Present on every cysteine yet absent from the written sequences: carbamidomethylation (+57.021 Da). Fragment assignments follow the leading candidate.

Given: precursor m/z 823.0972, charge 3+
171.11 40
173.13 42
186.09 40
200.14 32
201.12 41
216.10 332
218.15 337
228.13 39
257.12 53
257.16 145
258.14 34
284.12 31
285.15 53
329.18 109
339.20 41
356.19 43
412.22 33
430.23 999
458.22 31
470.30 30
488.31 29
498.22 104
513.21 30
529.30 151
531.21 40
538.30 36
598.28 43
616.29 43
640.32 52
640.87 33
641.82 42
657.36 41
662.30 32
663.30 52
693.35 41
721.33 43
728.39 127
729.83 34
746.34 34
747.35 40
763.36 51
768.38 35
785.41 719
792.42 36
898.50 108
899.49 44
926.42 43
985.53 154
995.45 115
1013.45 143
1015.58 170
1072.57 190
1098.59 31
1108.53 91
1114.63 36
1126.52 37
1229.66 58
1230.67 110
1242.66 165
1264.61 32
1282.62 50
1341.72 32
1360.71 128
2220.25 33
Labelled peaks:
y2 +AK: 218.15
y4 +PD: 430.23
y5 +V: 529.30
y7 +AQ: 728.39
y8 +G: 785.41
y9 +L: 898.50
y10 +S: 985.53
y11 +S: 1072.57
y13 +GL: 1242.66
y14 +V: 1341.72
b2 +TN: 216.10
b3 +L: 329.18
b4 +E: 458.22
b6 +SA: 616.29
b7 +F: 763.36
b8 +Y: 926.42
b9 +S: 1013.45
b10 +I: 1126.52
b12 +VG: 1282.62
y2-H2O: 200.14
y2-NH3: 201.12
y4-H2O: 412.22
y6-NH3: 640.32
y7-NH3++: 356.19
y8-NH3: 768.38
b6-H2O: 598.28
b7-NH3: 746.34
b9-H2O: 995.45
b10-H2O: 1108.53
b12-H2O: 1264.61
internal-GL: 171.11
internal-NL: 228.13
internal-GAQ: 257.12
internal-GLS: 258.14
internal-PDA: 284.12
Peptide: TNLESAFYSIVGLSSLGAQVPDAK
How sure: very high
Competing matches: n/a
Molecular formula: C110H175N27O37
Precursor mass error: +2.2 ppm
Share of listed intensity explained: 74%
Backbone bonds with an ion: 18 of 23
Observed mass: 2466.270 Da

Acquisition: The sample derives from Homo sapiens. Sample conditions: material: cultured cells; medium: RPMI 1640 with 10% fetal calf serum. The fragments were produced by HCD.